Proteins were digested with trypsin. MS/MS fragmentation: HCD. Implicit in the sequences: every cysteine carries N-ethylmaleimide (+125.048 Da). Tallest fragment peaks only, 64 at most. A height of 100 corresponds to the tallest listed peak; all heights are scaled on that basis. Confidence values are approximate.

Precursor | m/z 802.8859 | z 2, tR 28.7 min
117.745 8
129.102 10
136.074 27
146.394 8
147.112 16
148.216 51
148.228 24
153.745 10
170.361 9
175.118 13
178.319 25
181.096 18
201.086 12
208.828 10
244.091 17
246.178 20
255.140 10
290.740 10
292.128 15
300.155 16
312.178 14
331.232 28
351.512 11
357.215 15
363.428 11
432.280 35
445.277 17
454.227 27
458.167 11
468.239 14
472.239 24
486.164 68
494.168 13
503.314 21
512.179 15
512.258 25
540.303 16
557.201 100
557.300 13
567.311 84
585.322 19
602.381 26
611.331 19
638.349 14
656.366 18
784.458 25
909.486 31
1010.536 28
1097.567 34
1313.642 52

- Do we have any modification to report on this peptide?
  Negative.

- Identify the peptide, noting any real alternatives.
  YQDTSTGQLVAEHR 99%

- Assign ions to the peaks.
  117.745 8 none
129.102 10 none
136.074 27 imm. Y
146.394 8 none
147.112 16 none
148.216 51 none
148.228 24 none
153.745 10 none
170.361 9 none
175.118 13 y1
178.319 25 none
181.096 18 none
201.086 12 none
208.828 10 none
244.091 17 none
246.178 20 none
255.140 10 none
290.740 10 none
292.128 15 b2
300.155 16 int(VAE)
312.178 14 y2
331.232 28 none
351.512 11 none
357.215 15 none
363.428 11 none
432.280 35 none
445.277 17 none
454.227 27 none
458.167 11 none
468.239 14 none
472.239 24 none
486.164 68 none
494.168 13 none
503.314 21 none
512.179 15 none
512.258 25 y4
540.303 16 none
557.201 100 none
557.300 13 none
567.311 84 none
585.322 19 none
602.381 26 none
611.331 19 y5
638.349 14 none
656.366 18 none
784.458 25 none
909.486 31 y8
1010.536 28 y9
1097.567 34 y10
1313.642 52 y12

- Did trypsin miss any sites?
  Missed cleavages: none.

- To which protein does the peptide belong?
  U three protein 7 (Rt10032_c25g6752, A0A511KS20, Rhodotorula toruloides), residues 248 to 261; number of other genes with the same peptide: 3.

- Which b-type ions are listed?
  b2.